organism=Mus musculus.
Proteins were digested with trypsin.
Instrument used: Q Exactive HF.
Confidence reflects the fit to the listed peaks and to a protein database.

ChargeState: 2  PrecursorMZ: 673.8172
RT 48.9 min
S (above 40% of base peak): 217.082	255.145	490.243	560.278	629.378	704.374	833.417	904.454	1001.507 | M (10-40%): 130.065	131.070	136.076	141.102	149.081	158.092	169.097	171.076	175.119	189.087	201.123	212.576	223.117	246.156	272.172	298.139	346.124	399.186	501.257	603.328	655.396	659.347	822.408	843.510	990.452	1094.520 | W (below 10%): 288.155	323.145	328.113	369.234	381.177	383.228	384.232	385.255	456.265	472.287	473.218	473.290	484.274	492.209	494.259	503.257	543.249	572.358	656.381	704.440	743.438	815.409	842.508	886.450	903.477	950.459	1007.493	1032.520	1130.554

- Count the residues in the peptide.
  The peptide has 12 residues.

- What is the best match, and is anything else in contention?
  TDEPAETLPSMR - 99%

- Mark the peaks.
  int. PA-CO = 141.102 | y1-NH3 = 158.092 | int. PA = 169.097 | y1 = 175.119 | a2 = 189.087 | b2 = 217.082 | int. EPA = 298.139 | b3-H2O = 328.113 | b3 = 346.124 | int. PAET = 399.186 | y4-NH3 = 473.218 | y4 = 490.243 | y9++ = 501.257 | y5 = 603.328 | y6 = 704.374 | y7-H2O = 815.409 | y7 = 833.417 | y8-H2O = 886.450 | y8 = 904.454 | y9 = 1001.507 | y10 = 1130.554